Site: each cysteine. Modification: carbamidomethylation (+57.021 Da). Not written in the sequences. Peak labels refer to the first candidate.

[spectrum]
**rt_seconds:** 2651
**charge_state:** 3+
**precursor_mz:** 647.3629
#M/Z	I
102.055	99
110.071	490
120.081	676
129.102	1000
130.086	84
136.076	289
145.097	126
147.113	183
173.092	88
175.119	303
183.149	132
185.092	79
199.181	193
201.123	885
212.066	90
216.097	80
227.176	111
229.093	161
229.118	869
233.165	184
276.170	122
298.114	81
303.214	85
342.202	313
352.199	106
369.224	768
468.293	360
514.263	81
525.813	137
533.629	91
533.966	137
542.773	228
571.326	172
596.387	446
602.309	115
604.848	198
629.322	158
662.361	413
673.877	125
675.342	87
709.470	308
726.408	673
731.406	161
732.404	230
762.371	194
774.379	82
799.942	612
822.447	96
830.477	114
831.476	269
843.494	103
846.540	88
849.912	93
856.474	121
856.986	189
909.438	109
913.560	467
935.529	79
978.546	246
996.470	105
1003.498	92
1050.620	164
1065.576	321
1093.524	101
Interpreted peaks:
175.119,y1 +R
369.224,y3 +PP
468.293,y4 +V
596.387,y5 +K
709.470,y6 +L
913.560,y8 +GF
1050.620,y9 +H
525.813,y9 2+
604.848,y11 2+ +SA
662.361,y12 2+ +D
726.408,y13 2+ +K
799.942,y14 2+ +F
533.629,y14 3+
571.326,y15 3+ +L
229.118,b2 +DL
342.202,b3 +L
514.263,b9 2+
542.773,b10 2+ +G
352.199,y3-NH3
201.123,a2
199.181,internal LL-CO
227.176,internal LL
276.170,internal FK
110.071,Imm-H
120.081,Imm-F
533.966,y14 3+ iso1
Sequence: DLLFKDSAHGFLKVPPR 99%
Modified residues: none
Chemical formula: C91H142N24O23
From protein: Serotransferrin (TF, P02787)
Location: 311-327
Taxon: Homo sapiens
Observed mass: 1939.067 Da

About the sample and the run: Derived from Homo sapiens. The sample: material: right atrium biopsy; clinical group: mitral valve regurgitation; fraction: 5. Peptides were generated by digestion with trypsin. These are HCD spectra acquired on Q Exactive.